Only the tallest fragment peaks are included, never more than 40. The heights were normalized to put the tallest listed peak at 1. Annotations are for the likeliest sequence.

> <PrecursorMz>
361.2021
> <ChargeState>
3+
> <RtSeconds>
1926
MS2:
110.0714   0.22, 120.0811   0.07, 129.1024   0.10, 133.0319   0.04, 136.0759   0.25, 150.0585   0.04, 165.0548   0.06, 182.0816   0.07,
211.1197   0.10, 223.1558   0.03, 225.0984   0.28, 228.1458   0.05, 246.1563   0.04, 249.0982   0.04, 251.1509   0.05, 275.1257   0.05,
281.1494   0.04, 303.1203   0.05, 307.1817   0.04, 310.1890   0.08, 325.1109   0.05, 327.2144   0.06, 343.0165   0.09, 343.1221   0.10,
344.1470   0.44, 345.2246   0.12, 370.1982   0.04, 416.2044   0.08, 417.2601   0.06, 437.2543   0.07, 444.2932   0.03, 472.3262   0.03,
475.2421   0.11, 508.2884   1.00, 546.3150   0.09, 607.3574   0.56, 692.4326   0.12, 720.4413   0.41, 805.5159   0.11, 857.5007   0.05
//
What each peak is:
110.0714 → imm H
136.0759 → imm Y
182.0816 → y1+
223.1558 → internal-HL-CO
225.0984 → b2+
228.1458 → internal-AR
251.1509 → internal-HL
275.1257 → internal-HH
281.1494 → y2+
327.2144 → internal-VAR
344.1470 → b3-H2O+
437.2543 → y3+
475.2421 → b4+
508.2884 → y4+
607.3574 → y5+
720.4413 → y6+
857.5007 → y7+
Peptide matches:
* SHHLVARVY | 99%
Modified residues: none
Chemical formula: C49H76N16O12
Calculated mass: 1080.5829 Da
Bond coverage: 7 of 8
Source protein: Clustered mitochondria protein homolog (CLUH, O75153)
Residues: 1148-1156
Species: Homo sapiens
Order not fixed by the main ion series: S1-H2

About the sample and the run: The biological material was derived from Homo sapiens. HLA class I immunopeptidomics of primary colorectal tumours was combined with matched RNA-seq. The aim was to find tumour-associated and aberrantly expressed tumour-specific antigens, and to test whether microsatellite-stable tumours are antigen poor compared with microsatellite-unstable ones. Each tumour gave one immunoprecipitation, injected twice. Protease digestion: not performed. The data come from Orbitrap Ascend.